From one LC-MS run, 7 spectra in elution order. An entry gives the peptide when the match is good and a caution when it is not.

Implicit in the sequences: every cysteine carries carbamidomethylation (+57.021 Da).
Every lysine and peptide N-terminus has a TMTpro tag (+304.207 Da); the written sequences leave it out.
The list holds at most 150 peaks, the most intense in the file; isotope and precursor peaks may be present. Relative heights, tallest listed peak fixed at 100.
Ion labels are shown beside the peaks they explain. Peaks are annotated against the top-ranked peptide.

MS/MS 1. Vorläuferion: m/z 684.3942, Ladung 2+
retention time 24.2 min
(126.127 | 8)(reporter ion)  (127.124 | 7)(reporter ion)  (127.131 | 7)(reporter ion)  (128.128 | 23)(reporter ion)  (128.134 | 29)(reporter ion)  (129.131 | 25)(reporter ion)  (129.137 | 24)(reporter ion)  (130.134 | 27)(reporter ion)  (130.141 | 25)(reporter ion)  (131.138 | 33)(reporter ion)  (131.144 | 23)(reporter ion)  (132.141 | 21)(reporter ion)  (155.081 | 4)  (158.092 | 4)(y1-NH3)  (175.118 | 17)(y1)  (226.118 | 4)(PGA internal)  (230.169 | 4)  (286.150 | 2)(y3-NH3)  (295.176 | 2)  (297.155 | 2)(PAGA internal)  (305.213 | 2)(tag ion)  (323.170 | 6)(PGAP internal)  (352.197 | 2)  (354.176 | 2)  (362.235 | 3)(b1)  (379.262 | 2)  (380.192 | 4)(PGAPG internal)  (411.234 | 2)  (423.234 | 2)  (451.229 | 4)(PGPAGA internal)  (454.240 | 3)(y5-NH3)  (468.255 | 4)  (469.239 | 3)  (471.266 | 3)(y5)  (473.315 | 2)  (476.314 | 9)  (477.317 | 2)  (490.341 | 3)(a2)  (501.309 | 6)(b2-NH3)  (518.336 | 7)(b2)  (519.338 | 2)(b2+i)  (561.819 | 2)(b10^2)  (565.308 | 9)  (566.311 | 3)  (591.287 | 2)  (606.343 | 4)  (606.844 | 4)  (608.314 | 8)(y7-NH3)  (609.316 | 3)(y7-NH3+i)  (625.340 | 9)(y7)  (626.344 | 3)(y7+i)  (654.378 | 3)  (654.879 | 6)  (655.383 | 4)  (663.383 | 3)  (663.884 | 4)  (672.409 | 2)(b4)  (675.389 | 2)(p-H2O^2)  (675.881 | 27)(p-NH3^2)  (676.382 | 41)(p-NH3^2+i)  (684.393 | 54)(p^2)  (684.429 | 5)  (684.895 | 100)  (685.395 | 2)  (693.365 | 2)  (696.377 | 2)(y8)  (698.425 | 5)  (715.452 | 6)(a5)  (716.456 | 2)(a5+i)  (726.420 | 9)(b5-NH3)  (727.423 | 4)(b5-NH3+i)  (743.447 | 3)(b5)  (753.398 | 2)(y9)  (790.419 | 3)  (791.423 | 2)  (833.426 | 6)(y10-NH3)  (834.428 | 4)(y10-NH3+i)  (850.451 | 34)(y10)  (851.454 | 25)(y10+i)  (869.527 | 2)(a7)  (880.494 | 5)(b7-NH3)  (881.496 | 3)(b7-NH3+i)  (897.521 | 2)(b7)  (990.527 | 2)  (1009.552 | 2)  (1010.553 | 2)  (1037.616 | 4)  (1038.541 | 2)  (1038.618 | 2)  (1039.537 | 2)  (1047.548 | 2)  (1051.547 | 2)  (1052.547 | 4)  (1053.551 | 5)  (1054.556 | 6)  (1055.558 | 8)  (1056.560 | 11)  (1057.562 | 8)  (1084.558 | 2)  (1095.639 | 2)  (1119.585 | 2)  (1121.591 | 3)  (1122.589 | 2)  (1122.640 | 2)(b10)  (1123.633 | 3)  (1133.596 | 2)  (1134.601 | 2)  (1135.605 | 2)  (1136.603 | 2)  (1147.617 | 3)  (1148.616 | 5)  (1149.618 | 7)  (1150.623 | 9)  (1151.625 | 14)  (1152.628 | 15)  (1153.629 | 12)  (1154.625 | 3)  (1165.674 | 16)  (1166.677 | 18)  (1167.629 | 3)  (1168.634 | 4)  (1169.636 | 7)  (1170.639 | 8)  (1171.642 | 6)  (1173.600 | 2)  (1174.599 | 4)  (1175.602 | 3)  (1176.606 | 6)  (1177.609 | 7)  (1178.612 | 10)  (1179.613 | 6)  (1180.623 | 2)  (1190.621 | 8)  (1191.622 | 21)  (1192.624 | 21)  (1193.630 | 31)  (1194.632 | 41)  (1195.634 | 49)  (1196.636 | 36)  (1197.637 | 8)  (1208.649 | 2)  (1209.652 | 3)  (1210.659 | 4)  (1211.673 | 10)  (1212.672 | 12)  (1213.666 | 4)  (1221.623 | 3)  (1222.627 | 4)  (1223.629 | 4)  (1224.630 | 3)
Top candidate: GRPGAPGPAGAR
Match confidence: 0.99
Monoisotopic mass: 1366.7754 Da | Protein match: Collagen alpha-1(I) chain (COL1A1, P02452) | Species: Homo sapiens

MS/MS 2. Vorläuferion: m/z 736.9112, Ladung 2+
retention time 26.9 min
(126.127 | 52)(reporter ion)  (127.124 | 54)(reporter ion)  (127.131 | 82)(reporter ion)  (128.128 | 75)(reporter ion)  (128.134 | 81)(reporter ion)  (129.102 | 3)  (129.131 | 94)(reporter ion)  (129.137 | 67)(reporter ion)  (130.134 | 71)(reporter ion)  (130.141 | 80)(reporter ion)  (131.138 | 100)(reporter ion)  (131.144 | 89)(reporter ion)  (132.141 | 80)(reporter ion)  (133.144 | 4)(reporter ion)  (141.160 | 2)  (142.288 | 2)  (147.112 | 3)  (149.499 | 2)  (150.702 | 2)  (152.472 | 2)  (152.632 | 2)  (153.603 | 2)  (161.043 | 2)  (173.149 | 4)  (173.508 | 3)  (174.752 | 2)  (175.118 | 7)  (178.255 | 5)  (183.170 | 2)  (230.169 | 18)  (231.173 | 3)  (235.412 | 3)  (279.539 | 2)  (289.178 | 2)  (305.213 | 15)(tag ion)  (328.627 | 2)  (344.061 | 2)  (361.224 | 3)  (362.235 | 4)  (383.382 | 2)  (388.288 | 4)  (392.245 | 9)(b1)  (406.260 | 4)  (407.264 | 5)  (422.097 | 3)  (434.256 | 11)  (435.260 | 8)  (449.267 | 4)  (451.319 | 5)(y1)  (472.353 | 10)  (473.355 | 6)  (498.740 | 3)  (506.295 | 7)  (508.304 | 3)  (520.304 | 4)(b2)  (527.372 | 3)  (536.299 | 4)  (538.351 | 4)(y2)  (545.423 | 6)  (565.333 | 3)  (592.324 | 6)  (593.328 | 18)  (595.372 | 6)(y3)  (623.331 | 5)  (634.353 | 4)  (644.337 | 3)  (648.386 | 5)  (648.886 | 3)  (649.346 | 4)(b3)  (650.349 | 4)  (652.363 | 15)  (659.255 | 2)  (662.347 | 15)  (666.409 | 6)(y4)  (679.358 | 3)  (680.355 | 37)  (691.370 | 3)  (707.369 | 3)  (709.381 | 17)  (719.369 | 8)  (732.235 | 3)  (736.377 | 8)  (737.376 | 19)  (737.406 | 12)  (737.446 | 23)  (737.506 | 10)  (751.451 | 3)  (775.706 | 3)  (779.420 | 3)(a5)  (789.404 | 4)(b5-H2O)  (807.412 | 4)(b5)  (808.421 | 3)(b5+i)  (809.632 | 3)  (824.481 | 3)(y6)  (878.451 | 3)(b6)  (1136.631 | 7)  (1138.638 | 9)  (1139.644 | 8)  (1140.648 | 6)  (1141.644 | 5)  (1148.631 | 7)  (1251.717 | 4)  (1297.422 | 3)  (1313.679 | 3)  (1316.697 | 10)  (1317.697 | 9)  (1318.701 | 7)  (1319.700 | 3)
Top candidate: SQESAAGSK
Match confidence: 0.90
Monoisotopic mass: 1471.8128 Da | Protein match: Pro-neuregulin-1, membrane-bound isoform (NRG1, Q02297) | Species: Homo sapiens

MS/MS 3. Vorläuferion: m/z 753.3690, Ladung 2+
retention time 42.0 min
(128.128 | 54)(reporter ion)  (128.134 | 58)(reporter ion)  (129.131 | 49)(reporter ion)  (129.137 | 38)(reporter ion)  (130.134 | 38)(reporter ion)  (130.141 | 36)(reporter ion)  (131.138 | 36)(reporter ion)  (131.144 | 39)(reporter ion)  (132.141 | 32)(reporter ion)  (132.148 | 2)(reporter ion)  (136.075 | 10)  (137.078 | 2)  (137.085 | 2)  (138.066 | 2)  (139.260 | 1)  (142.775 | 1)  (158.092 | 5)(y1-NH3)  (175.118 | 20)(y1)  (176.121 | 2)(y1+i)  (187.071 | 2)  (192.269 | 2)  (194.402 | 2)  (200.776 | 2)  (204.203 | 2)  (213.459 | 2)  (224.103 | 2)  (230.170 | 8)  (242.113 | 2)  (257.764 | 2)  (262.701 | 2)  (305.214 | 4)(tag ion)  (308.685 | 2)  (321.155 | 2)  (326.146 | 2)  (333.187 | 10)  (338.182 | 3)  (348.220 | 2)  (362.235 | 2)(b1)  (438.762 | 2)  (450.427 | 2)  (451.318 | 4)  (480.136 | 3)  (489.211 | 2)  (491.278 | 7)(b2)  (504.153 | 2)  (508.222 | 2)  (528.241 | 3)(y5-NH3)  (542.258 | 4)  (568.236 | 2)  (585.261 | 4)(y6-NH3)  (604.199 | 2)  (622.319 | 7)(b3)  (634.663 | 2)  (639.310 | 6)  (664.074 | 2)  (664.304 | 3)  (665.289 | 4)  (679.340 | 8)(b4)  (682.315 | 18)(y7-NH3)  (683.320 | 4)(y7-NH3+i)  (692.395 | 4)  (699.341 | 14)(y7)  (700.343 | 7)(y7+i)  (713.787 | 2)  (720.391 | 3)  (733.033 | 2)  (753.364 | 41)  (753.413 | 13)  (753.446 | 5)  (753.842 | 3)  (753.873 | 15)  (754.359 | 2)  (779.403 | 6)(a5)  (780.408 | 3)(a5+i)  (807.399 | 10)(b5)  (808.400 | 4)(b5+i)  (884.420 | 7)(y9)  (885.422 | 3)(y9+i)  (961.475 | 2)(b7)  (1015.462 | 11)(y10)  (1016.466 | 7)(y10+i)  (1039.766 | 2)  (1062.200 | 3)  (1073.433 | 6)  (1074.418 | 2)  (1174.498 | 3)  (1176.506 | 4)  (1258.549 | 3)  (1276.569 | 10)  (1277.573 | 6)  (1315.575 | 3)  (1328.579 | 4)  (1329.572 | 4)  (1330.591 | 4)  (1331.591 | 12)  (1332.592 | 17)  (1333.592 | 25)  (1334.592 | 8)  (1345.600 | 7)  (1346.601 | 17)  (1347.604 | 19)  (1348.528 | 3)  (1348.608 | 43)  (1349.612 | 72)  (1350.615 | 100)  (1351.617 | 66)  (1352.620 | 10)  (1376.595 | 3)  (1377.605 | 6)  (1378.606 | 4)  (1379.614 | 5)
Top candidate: GEMGQPGPSGER
Match confidence: 0.99
Monoisotopic mass: 1504.7265 Da | Protein match: Collagen alpha-1(VII) chain (COL7A1, Q02388) | Species: Homo sapiens

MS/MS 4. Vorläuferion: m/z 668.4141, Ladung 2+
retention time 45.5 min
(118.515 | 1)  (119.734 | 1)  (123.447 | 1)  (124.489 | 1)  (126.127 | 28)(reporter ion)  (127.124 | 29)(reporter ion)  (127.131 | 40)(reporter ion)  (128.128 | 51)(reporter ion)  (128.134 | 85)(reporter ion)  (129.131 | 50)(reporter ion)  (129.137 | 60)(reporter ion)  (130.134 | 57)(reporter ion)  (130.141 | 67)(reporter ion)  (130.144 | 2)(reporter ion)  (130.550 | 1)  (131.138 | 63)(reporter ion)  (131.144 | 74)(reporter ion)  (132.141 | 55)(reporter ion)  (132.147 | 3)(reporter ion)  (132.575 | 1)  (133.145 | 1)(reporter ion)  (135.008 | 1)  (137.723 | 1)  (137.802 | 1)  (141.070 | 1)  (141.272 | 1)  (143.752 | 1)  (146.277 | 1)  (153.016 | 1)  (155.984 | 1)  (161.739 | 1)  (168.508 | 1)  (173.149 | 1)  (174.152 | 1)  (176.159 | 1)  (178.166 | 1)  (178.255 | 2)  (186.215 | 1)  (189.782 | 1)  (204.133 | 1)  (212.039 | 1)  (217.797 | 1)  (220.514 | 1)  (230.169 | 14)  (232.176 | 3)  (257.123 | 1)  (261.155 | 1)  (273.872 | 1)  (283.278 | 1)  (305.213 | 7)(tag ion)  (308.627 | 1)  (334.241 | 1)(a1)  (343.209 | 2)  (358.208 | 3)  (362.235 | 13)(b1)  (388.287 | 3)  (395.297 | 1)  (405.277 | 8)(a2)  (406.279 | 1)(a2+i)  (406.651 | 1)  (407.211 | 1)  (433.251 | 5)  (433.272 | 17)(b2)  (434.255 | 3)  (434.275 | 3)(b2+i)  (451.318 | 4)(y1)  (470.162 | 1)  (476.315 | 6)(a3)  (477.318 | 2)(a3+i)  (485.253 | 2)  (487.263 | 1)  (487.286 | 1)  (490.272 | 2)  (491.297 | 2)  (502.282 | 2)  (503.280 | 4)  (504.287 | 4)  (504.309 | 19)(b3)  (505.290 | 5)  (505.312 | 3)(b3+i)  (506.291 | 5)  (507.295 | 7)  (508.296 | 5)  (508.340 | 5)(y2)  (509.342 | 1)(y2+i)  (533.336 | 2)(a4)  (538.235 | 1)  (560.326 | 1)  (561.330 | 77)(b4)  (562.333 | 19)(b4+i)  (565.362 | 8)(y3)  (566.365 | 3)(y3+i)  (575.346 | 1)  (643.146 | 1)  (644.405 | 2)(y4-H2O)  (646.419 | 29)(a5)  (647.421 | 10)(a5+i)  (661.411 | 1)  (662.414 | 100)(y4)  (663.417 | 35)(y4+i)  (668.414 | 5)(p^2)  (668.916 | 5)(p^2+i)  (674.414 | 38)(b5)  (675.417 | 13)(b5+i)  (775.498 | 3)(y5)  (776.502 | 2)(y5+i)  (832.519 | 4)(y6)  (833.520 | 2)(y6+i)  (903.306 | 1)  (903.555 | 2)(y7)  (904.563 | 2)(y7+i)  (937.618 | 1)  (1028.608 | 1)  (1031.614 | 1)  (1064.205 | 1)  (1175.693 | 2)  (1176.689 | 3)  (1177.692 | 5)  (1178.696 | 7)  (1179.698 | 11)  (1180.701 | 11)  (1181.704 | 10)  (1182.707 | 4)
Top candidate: GAAGIPGGK
Match confidence: 0.99
Monoisotopic mass: 1334.8167 Da | Protein match: Collagen alpha-2(I) chain (COL1A2, P08123) | Species: Homo sapiens

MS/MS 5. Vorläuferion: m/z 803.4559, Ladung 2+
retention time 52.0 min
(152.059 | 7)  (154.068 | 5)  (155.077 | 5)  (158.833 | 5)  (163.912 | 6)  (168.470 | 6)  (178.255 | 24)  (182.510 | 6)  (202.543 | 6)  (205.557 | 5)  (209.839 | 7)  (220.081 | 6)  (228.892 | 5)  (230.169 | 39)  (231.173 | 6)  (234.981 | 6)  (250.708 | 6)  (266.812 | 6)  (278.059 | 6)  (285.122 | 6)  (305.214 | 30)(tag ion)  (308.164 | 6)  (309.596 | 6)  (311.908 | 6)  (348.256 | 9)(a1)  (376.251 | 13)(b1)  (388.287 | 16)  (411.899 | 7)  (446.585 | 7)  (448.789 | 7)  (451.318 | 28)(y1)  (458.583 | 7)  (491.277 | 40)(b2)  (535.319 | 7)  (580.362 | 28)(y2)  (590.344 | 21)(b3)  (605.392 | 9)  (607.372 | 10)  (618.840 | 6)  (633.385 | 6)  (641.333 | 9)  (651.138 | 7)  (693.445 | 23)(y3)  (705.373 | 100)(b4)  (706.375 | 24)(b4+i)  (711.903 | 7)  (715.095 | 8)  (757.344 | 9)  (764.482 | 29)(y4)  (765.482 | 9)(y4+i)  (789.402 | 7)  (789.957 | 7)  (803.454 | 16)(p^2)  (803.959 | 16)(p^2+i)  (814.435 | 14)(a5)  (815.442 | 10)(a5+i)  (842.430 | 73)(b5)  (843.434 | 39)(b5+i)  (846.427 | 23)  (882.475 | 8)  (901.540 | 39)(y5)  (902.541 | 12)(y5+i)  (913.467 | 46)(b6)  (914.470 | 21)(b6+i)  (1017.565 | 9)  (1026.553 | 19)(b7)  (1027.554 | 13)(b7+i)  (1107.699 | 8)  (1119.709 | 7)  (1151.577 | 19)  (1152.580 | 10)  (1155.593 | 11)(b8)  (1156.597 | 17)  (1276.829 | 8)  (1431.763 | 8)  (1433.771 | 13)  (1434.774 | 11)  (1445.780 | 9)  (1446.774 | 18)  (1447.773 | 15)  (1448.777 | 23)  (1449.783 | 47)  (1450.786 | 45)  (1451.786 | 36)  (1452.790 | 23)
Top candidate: ADVDHAIEK
Match confidence: 0.99
Monoisotopic mass: 1604.9019 Da | Protein match: Interstitial collagenase (MMP1, P03956) | Species: Homo sapiens

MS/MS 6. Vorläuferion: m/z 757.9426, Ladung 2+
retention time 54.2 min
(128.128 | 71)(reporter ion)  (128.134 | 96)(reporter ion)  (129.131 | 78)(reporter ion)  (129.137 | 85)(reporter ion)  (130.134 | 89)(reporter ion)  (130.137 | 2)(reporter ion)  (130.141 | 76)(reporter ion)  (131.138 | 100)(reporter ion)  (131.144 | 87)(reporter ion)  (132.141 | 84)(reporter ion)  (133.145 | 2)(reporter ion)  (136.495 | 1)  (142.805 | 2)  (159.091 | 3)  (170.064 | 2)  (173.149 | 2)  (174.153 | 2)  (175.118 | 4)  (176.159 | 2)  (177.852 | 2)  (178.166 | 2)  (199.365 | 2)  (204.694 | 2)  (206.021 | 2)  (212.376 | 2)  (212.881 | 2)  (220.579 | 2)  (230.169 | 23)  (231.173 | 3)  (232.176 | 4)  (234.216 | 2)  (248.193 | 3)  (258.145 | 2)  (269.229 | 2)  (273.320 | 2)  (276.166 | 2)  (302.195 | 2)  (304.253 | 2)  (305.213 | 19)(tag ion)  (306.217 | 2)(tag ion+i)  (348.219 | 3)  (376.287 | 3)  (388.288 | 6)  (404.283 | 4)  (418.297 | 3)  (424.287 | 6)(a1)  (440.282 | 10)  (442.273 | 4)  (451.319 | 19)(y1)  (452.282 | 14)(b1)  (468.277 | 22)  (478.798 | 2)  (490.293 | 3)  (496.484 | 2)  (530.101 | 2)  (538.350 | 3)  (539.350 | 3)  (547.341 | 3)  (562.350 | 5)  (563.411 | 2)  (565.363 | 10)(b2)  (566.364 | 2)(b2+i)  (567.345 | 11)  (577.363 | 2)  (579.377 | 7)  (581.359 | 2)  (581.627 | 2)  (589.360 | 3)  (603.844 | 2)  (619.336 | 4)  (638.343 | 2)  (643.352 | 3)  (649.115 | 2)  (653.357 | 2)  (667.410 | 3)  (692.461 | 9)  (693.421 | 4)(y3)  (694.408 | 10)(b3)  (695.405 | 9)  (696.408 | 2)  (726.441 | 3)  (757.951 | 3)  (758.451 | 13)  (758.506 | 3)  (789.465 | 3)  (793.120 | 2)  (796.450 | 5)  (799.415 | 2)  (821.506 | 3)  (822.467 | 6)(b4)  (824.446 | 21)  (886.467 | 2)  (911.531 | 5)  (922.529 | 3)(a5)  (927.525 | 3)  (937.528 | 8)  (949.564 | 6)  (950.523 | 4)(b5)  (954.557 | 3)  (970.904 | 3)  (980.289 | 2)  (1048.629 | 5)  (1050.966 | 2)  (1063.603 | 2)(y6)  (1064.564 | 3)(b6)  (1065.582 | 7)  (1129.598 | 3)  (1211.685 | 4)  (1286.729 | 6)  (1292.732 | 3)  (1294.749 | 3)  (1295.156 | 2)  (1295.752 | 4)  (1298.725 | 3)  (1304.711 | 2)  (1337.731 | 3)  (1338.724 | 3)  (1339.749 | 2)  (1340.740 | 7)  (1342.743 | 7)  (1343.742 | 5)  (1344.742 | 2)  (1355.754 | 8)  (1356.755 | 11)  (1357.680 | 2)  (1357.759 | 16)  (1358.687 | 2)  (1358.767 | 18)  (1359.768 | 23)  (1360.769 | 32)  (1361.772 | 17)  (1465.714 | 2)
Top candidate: FLEQQNK
Match confidence: 0.60
Looks chimeric with: YVQELQK (2+), giving 567.345 b2, 579.377 y2, 692.461 y3, 695.405 b3, 821.506 y4, 824.446 b4, 937.528 b5, 949.564 y5, 1048.629 y6, 1065.582 b6

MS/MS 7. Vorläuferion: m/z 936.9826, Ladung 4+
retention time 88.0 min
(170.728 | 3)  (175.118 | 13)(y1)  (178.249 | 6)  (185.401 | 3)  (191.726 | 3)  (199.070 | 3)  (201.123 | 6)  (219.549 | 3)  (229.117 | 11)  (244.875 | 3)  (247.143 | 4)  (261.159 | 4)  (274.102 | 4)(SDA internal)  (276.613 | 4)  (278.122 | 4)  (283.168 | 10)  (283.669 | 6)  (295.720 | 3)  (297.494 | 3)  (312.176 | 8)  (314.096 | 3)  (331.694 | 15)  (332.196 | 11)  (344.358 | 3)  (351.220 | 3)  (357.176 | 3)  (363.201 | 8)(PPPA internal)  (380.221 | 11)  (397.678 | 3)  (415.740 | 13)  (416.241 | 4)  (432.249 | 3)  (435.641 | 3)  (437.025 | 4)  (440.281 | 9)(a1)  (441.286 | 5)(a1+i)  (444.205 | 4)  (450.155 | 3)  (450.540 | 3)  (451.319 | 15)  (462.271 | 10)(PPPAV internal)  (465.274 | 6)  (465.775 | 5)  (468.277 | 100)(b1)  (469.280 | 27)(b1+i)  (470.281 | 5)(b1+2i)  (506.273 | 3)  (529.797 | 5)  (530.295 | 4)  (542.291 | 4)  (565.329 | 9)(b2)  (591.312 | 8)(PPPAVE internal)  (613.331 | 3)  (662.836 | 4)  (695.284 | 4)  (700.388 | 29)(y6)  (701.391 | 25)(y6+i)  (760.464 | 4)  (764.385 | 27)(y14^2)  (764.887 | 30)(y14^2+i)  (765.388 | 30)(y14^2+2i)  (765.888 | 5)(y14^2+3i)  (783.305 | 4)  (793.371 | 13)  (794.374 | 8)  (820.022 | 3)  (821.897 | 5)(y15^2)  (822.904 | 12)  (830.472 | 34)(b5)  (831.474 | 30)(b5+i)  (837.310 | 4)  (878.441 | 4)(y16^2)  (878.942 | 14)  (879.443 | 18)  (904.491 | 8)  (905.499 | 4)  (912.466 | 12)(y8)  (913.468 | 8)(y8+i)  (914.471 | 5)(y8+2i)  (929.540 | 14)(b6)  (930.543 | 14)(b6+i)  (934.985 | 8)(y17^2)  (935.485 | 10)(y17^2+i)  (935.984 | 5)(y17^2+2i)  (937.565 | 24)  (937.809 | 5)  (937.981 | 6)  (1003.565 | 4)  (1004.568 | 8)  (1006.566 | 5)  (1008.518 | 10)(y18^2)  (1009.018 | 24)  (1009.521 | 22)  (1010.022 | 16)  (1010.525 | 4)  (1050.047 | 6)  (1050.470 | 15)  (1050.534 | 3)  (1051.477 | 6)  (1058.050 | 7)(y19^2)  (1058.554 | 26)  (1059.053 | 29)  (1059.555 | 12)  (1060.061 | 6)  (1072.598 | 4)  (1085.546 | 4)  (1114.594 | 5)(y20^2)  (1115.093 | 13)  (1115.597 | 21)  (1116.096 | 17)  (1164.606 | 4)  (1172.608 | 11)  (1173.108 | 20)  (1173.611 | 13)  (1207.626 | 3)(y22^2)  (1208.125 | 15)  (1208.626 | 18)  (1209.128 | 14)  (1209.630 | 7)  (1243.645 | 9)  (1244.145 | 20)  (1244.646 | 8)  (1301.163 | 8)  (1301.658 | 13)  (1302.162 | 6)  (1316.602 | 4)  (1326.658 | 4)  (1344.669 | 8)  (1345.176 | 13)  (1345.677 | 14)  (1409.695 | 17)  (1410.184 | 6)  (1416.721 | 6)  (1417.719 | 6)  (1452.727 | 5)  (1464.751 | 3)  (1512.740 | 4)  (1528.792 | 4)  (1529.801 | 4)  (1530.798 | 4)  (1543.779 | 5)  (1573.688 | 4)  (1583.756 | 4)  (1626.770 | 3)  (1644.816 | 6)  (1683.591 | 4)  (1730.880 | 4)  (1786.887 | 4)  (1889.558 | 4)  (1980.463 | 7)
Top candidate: YPPPAVESDAADIVFLIDSSEGVRPDGFAHIR
Match confidence: 0.90
Monoisotopic mass: 3743.9120 Da | Protein match: Collagen alpha-3(VI) chain (COL6A3, P12111) | Species: Homo sapiens

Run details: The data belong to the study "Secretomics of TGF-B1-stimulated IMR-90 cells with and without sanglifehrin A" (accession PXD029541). Sample source (organism): Homo sapiens. Sample conditions: strain: IMR-90; material: lung fibroblast culture supernatant (secretome); method: TMT multiplexed, Orbitrap Fusion Lumos; extract: tryptic peptides. Cleavage enzyme: trypsin.